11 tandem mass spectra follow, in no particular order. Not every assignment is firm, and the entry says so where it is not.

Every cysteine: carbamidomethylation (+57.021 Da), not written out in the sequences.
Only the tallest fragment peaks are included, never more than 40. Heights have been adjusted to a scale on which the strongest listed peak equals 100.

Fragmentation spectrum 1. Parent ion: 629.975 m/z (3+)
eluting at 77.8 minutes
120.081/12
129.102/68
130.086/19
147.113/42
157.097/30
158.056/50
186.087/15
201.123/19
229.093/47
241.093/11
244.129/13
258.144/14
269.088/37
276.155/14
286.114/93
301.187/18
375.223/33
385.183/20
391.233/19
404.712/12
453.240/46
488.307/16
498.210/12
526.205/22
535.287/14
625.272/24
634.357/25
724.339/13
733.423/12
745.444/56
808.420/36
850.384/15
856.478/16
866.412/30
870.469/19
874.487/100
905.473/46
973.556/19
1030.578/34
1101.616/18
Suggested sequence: [+43.0058]-LSLEGDHSTPPSAYGSVK
Reliability: 0.40
Alternative assignments: another sequence or form, probability 0.60
Labelled peaks:
120.081/12 <none>
129.102/68 <a1>
130.086/19 <y1-NH3>
147.113/42 <y1>
157.097/30 <b1>
158.056/50 <none>
186.087/15 <none>
201.123/19 <none>
229.093/47 <none>
241.093/11 <none>
244.129/13 <b2>
258.144/14 <none>
269.088/37 <none>
276.155/14 <none>
286.114/93 <none>
301.187/18 <none>
375.223/33 <none>
385.183/20 <none>
391.233/19 <none>
404.712/12 <y8^2+>
453.240/46 <y9^2+>
488.307/16 <none>
498.210/12 <none>
526.205/22 <none>
535.287/14 <y5-H2O>
625.272/24 <none>
634.357/25 <none>
724.339/13 <none>
733.423/12 <none>
745.444/56 <none>
808.420/36 <y8>
850.384/15 <none>
856.478/16 <none>
866.412/30 <y17^2+>
870.469/19 <none>
874.487/100 <none>
905.473/46 <y9>
973.556/19 <none>
1030.578/34 <none>
1101.616/18 <none>

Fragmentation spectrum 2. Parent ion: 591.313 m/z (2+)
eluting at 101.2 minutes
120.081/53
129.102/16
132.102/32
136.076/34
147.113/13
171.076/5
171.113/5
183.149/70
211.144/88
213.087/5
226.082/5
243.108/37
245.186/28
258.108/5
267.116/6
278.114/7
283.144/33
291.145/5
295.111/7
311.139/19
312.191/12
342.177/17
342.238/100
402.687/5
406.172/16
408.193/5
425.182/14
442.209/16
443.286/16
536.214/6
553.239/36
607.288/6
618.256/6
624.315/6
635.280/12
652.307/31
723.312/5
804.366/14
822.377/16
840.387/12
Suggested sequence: FYNQVSTPLL
Reliability: 0.99
Alternative assignments: none in contention
Labelled peaks:
120.081/53 <F immonium>
129.102/16 <none>
132.102/32 <y1>
136.076/34 <Y immonium>
147.113/13 <none>
171.076/5 <none>
171.113/5 <none>
183.149/70 <PL-CO internal>
211.144/88 <PL internal>
213.087/5 <none>
226.082/5 <none>
243.108/37 <NQ internal>
245.186/28 <y2>
258.108/5 <none>
267.116/6 <none>
278.114/7 <YN internal>
283.144/33 <a2>
291.145/5 <none>
295.111/7 <none>
311.139/19 <b2>
312.191/12 <TPL internal>
342.177/17 <NQV internal>
342.238/100 <y3>
402.687/5 <none>
406.172/16 <YNQ internal>
408.193/5 <none>
425.182/14 <b3>
442.209/16 <none>
443.286/16 <y4>
536.214/6 <b4-NH3>
553.239/36 <b4>
607.288/6 <none>
618.256/6 <none>
624.315/6 <a5>
635.280/12 <b5-NH3>
652.307/31 <b5>
723.312/5 <none>
804.366/14 <none>
822.377/16 <b7-H2O>
840.387/12 <b7>

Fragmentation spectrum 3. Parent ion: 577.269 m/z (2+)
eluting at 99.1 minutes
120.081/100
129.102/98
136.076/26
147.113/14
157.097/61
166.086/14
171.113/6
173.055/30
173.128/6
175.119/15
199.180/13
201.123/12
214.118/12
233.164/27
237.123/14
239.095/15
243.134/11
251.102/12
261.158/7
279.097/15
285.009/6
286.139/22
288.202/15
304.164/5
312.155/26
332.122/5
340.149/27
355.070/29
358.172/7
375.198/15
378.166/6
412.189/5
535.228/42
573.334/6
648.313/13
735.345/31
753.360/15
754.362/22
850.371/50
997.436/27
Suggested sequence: [+43.0058]-LFDSICNNK
Reliability: 0.85
Alternative assignments: another sequence or form, probability 0.15
Labelled peaks:
120.081/100 <F immonium>
129.102/98 <a1>
136.076/26 <none>
147.113/14 <y1>
157.097/61 <b1>
166.086/14 <none>
171.113/6 <none>
173.055/30 <none>
173.128/6 <SI-CO internal>
175.119/15 <none>
199.180/13 <none>
201.123/12 <SI internal>
214.118/12 <none>
233.164/27 <none>
237.123/14 <none>
239.095/15 <none>
243.134/11 <none>
251.102/12 <none>
261.158/7 <y2>
279.097/15 <none>
285.009/6 <none>
286.139/22 <none>
288.202/15 <none>
304.164/5 <b2>
312.155/26 <none>
332.122/5 <none>
340.149/27 <none>
355.070/29 <none>
358.172/7 <y3-NH3>
375.198/15 <y3>
378.166/6 <none>
412.189/5 <none>
535.228/42 <y4>
573.334/6 <none>
648.313/13 <y5>
735.345/31 <y6>
753.360/15 <none>
754.362/22 <none>
850.371/50 <y7>
997.436/27 <y8>

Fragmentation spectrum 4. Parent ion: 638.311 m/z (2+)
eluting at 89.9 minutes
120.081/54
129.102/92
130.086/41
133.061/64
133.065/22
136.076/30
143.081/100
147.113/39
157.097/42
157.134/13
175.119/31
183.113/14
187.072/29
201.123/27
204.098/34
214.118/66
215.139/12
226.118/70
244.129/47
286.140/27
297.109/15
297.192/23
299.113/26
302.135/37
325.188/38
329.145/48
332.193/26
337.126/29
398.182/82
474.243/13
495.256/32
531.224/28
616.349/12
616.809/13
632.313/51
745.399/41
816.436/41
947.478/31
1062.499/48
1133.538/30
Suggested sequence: [+43.0058]-VADMALHYANK
Reliability: 0.90
Alternative assignments: none in contention
Labelled peaks:
120.081/54 <none>
129.102/92 <y1-H2O>
130.086/41 <y1-NH3>
133.061/64 <none>
133.065/22 <none>
136.076/30 <Y immonium>
143.081/100 <b1>
147.113/39 <y1>
157.097/42 <none>
157.134/13 <none>
175.119/31 <none>
183.113/14 <none>
187.072/29 <AD internal>
201.123/27 <none>
204.098/34 <none>
214.118/66 <b2>
215.139/12 <none>
226.118/70 <none>
244.129/47 <y2-NH3>
286.140/27 <none>
297.109/15 <none>
297.192/23 <none>
299.113/26 <none>
302.135/37 <none>
325.188/38 <none>
329.145/48 <b3>
332.193/26 <y3>
337.126/29 <none>
398.182/82 <none>
474.243/13 <y8^2+>
495.256/32 <y4>
531.224/28 <b5>
616.349/12 <none>
616.809/13 <none>
632.313/51 <y5>
745.399/41 <y6>
816.436/41 <y7>
947.478/31 <y8>
1062.499/48 <y9>
1133.538/30 <y10>

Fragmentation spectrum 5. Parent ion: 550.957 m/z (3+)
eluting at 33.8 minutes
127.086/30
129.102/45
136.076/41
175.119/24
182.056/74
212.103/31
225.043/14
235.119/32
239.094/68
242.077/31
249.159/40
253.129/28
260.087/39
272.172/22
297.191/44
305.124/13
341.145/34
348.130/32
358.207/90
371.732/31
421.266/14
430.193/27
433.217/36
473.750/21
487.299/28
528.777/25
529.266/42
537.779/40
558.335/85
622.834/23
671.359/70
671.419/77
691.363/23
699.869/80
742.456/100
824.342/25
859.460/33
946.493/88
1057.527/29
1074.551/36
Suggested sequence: VH[+15.9949]GPGIQSGTTNKPNK
Reliability: 0.40
Alternative assignments: another sequence or form, probability 0.60
Labelled peaks:
127.086/30 <none>
129.102/45 <y1-H2O>
136.076/41 <none>
175.119/24 <none>
182.056/74 <none>
212.103/31 <GPG internal>
225.043/14 <none>
235.119/32 <b2-H2O>
239.094/68 <none>
242.077/31 <none>
249.159/40 <none>
253.129/28 <b2>
260.087/39 <none>
272.172/22 <none>
297.191/44 <none>
305.124/13 <none>
341.145/34 <none>
348.130/32 <none>
358.207/90 <y3>
371.732/31 <none>
421.266/14 <none>
430.193/27 <none>
433.217/36 <none>
473.750/21 <y9^2+>
487.299/28 <none>
528.777/25 <y10-H2O^2+>
529.266/42 <y10-NH3^2+>
537.779/40 <y10^2+>
558.335/85 <none>
622.834/23 <y12^2+>
671.359/70 <y13^2+>
671.419/77 <none>
691.363/23 <none>
699.869/80 <y14^2+>
742.456/100 <none>
824.342/25 <none>
859.460/33 <y8>
946.493/88 <y9>
1057.527/29 <y10-NH3>
1074.551/36 <y10>

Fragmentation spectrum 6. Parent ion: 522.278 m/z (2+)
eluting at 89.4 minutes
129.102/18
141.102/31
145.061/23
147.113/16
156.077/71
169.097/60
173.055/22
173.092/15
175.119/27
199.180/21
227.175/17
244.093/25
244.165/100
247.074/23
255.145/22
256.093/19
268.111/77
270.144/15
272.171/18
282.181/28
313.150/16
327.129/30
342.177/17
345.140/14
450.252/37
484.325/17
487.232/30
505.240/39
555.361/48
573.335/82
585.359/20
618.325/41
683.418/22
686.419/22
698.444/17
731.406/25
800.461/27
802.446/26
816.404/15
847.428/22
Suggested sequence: [+43.0058]-AENLGEVLR
Reliability: 0.80
Alternative assignments: another sequence or form, probability 0.20
Labelled peaks:
129.102/18 <none>
141.102/31 <none>
145.061/23 <none>
147.113/16 <none>
156.077/71 <none>
169.097/60 <none>
173.055/22 <none>
173.092/15 <none>
175.119/27 <y1>
199.180/21 <none>
227.175/17 <none>
244.093/25 <b2>
244.165/100 <none>
247.074/23 <none>
255.145/22 <none>
256.093/19 <none>
268.111/77 <none>
270.144/15 <none>
272.171/18 <none>
282.181/28 <none>
313.150/16 <none>
327.129/30 <none>
342.177/17 <none>
345.140/14 <none>
450.252/37 <none>
484.325/17 <none>
487.232/30 <none>
505.240/39 <none>
555.361/48 <none>
573.335/82 <y5>
585.359/20 <none>
618.325/41 <none>
683.418/22 <none>
686.419/22 <y6>
698.444/17 <none>
731.406/25 <none>
800.461/27 <y7>
802.446/26 <none>
816.404/15 <none>
847.428/22 <none>

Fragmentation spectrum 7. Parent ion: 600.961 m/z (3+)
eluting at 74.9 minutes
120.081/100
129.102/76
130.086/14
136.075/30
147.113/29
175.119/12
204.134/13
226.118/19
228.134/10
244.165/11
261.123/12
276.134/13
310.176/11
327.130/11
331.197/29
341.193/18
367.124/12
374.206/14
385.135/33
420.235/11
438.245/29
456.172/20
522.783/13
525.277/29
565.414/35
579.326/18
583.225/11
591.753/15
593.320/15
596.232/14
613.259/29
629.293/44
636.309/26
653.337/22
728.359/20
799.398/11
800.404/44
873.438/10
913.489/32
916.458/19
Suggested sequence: [+43.0058]-DKPDNFQLFQSPHGK
Reliability: 0.90
Alternative assignments: none in contention
Labelled peaks:
120.081/100 <F immonium>
129.102/76 <y1-H2O>
130.086/14 <y1-NH3>
136.075/30 <none>
147.113/29 <y1>
175.119/12 <none>
204.134/13 <y2>
226.118/19 <none>
228.134/10 <none>
244.165/11 <none>
261.123/12 <none>
276.134/13 <FQ internal>
310.176/11 <none>
327.130/11 <PDN internal>
331.197/29 <none>
341.193/18 <y3>
367.124/12 <none>
374.206/14 <none>
385.135/33 <none>
420.235/11 <y4-H2O>
438.245/29 <y4>
456.172/20 <none>
522.783/13 <none>
525.277/29 <y5>
565.414/35 <none>
579.326/18 <none>
583.225/11 <none>
591.753/15 <none>
593.320/15 <none>
596.232/14 <b5-NH3>
613.259/29 <b5>
629.293/44 <none>
636.309/26 <y6-NH3>
653.337/22 <y6>
728.359/20 <none>
799.398/11 <none>
800.404/44 <y7>
873.438/10 <none>
913.489/32 <y8>
916.458/19 <none>

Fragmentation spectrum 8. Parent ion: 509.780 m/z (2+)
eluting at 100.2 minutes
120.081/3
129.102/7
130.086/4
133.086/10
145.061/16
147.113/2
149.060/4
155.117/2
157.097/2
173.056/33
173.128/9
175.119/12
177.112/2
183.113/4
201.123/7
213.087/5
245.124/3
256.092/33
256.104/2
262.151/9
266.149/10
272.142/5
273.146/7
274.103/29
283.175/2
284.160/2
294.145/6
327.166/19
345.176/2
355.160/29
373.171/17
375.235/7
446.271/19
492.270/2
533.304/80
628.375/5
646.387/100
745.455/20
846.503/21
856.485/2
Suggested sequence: [+43.0058]-ETVLSALSR
Reliability: 0.90
Alternative assignments: none in contention
Labelled peaks:
120.081/3 <none>
129.102/7 <none>
130.086/4 <none>
133.086/10 <none>
145.061/16 <a1>
147.113/2 <none>
149.060/4 <none>
155.117/2 <none>
157.097/2 <none>
173.056/33 <b1>
173.128/9 <TV-CO internal>
175.119/12 <y1>
177.112/2 <none>
183.113/4 <TV-H2O internal>
201.123/7 <TV internal>
213.087/5 <none>
245.124/3 <y2-NH3>
256.092/33 <b2-H2O>
256.104/2 <none>
262.151/9 <y2>
266.149/10 <none>
272.142/5 <none>
273.146/7 <none>
274.103/29 <b2>
283.175/2 <none>
284.160/2 <none>
294.145/6 <none>
327.166/19 <none>
345.176/2 <a3>
355.160/29 <b3-H2O>
373.171/17 <b3>
375.235/7 <y3>
446.271/19 <y4>
492.270/2 <none>
533.304/80 <y5>
628.375/5 <y6-H2O>
646.387/100 <y6>
745.455/20 <y7>
846.503/21 <y8>
856.485/2 <none>

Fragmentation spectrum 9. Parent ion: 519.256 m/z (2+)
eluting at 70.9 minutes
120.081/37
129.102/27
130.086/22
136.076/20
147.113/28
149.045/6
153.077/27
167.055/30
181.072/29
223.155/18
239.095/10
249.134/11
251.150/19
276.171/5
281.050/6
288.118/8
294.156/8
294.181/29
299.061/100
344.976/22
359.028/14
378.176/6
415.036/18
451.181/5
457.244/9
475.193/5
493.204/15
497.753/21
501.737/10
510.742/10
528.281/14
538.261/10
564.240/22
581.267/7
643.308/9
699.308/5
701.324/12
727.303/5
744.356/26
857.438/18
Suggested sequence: [+43.0058]-HLTDAYFK
Reliability: 0.90
Alternative assignments: none in contention
Labelled peaks:
120.081/37 <F immonium>
129.102/27 <y1-H2O>
130.086/22 <y1-NH3>
136.076/20 <Y immonium>
147.113/28 <y1>
149.045/6 <none>
153.077/27 <a1>
167.055/30 <none>
181.072/29 <b1>
223.155/18 <none>
239.095/10 <none>
249.134/11 <none>
251.150/19 <none>
276.171/5 <y2-H2O>
281.050/6 <none>
288.118/8 <TDA internal>
294.156/8 <b2>
294.181/29 <y2>
299.061/100 <none>
344.976/22 <none>
359.028/14 <none>
378.176/6 <none>
415.036/18 <none>
451.181/5 <TDAY internal>
457.244/9 <y3>
475.193/5 <none>
493.204/15 <none>
497.753/21 <none>
501.737/10 <none>
510.742/10 <precursor-NH3^2+>
528.281/14 <y4>
538.261/10 <none>
564.240/22 <none>
581.267/7 <b5>
643.308/9 <y5>
699.308/5 <none>
701.324/12 <none>
727.303/5 <none>
744.356/26 <y6>
857.438/18 <y7>

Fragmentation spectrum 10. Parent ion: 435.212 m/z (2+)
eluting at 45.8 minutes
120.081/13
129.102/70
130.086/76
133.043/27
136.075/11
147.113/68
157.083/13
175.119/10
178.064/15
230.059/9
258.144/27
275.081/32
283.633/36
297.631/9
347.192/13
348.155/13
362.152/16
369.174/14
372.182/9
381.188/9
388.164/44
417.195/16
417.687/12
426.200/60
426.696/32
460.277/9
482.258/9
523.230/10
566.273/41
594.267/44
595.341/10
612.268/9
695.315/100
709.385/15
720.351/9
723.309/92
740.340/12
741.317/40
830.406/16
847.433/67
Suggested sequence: none found

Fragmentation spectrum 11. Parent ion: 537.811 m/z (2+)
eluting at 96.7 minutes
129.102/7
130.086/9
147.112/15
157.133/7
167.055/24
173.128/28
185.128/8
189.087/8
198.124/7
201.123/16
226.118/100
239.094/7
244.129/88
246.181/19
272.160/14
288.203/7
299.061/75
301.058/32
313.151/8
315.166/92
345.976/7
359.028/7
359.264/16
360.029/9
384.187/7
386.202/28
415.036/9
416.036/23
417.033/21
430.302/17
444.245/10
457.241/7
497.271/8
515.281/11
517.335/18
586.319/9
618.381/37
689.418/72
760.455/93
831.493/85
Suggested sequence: [+43.0058]-SIAAATSALVK
Reliability: 0.90
Alternative assignments: none in contention
Labelled peaks:
129.102/7 <y1-H2O>
130.086/9 <y1-NH3>
147.112/15 <y1>
157.133/7 <IA-CO internal>
167.055/24 <none>
173.128/28 <none>
185.128/8 <IA internal>
189.087/8 <TS internal>
198.124/7 <none>
201.123/16 <none>
226.118/100 <b2-H2O>
239.094/7 <none>
244.129/88 <b2>
246.181/19 <y2>
272.160/14 <SAL internal>
288.203/7 <none>
299.061/75 <none>
301.058/32 <none>
313.151/8 <none>
315.166/92 <b3>
345.976/7 <none>
359.028/7 <none>
359.264/16 <y3>
360.029/9 <none>
384.187/7 <none>
386.202/28 <b4>
415.036/9 <none>
416.036/23 <none>
417.033/21 <none>
430.302/17 <y4>
444.245/10 <none>
457.241/7 <b5>
497.271/8 <none>
515.281/11 <none>
517.335/18 <y5>
586.319/9 <none>
618.381/37 <y6>
689.418/72 <y7>
760.455/93 <y8>
831.493/85 <y9>

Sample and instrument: The sample was sourced from Homo sapiens. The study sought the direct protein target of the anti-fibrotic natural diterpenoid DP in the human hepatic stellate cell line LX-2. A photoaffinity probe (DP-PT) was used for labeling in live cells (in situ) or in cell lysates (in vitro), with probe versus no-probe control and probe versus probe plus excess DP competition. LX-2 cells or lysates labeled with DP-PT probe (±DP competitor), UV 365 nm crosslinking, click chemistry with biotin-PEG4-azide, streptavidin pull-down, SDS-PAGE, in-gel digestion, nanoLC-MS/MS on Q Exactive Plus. Recorded for this sample: strain: LX-2; material: hepatic stellate cells (live-cell labeling); comparison: 10 µM DP-PT probe versus no-probe control. Proteins were subjected to digestion with trypsin. The data were collected using HCD fragmentation.